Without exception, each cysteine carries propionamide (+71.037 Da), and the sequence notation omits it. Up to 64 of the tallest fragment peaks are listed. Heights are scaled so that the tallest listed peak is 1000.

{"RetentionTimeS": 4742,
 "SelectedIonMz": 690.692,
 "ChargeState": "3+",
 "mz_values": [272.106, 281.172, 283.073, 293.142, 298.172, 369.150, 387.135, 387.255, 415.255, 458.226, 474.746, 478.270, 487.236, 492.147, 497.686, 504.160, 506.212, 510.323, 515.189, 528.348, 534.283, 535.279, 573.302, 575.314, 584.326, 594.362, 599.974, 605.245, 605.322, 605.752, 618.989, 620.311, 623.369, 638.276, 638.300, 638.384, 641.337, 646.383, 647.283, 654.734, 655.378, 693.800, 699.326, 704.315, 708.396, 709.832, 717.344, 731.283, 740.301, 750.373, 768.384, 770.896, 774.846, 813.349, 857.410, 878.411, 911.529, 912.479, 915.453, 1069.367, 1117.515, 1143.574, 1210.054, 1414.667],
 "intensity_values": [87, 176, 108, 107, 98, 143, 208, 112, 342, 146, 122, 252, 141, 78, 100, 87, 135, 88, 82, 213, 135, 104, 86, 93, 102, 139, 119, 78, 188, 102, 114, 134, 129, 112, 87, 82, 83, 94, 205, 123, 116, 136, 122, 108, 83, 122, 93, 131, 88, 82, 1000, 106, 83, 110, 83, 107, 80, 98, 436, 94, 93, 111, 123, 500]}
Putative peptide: ITTVLQPCDLFYQTTQK
ID confidence: strong, 90%
Mods: only the fixed ones
Theoretical neutral mass: 2069.0503 Da
Matched intensity: 42%
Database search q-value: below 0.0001
From protein: Intermembrane lipid transfer protein VPS13A (VPS13A, Q96RL7)
Organism: Homo sapiens
Ions assigned:
b3-H2O 298.172
internal-PCD 387.135
b4 415.255
y7++ 458.226
b5-H2O 510.323
internal-QPCD 515.189
b5 528.348
y5 605.322
b6-H2O 638.384
internal-PCDLF 647.283
y11-NH3++ 699.326
y6-H2O 750.373
y6 768.384
y7 915.453
y9 1143.574
y11 1414.667

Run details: Species: Homo sapiens. Sample conditions: material: cerebral cortex; clinical group: chronic traumatic encephalopathy; extract: sarkosyl-insoluble fraction. Digestion was done with trypsin. MS/MS acquired on timsTOF Pro.